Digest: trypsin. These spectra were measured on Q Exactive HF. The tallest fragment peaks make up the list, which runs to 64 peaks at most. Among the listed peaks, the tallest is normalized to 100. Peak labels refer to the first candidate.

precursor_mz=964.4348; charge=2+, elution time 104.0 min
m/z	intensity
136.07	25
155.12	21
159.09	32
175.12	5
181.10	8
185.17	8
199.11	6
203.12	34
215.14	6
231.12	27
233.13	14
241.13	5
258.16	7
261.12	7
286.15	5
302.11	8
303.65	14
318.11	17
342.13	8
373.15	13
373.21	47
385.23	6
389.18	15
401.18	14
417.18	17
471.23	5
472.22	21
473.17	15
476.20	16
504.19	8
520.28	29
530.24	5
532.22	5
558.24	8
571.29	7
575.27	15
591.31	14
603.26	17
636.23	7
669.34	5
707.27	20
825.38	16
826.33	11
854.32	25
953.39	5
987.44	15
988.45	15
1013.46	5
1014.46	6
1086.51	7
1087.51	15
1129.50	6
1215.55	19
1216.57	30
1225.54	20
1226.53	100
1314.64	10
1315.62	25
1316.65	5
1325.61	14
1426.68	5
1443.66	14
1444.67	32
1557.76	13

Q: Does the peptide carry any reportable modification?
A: Yes. To be listed: deamidation on Q9.

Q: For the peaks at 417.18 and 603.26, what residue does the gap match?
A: Peak-to-peak difference 186.08; matches tryptophan (W), residue mass 186.08.

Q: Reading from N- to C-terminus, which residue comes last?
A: K = lysine.

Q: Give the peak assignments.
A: {"y3": 373.21, "y4": 520.28, "y5": 591.31, "y8": 1014.46, "y10": 1226.53, "y11": 1325.61, "b2": 231.12, "b4": 417.18, "b5": 603.26, "a2": 203.12, "a5": 575.27, "internal-MAD": 318.11, "internal-PDQ[+0.9840]": 342.13, "internal-ADW": 373.15, "internal-DWV": 401.18, "internal-ADWV": 472.22, "internal-PDQ[+0.9840]M": 473.17, "internal-MADW": 504.19, "internal-PDQ[+0.9840]MY": 636.23, "internal-PDQ[+0.9840]MYA": 707.27, "imm Y": 136.07, "imm W": 159.09}

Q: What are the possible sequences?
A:
1) VMADWVPDQ[+0.9840]MYAFPEK (confidence 0.95)

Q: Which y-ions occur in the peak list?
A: y3, y4, y5, y8, y10 and y11.

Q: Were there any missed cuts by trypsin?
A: None were missed.

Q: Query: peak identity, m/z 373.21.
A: The m/z 373.21 peak is y3, meaning the last 3 residues (PEK), charge 1+.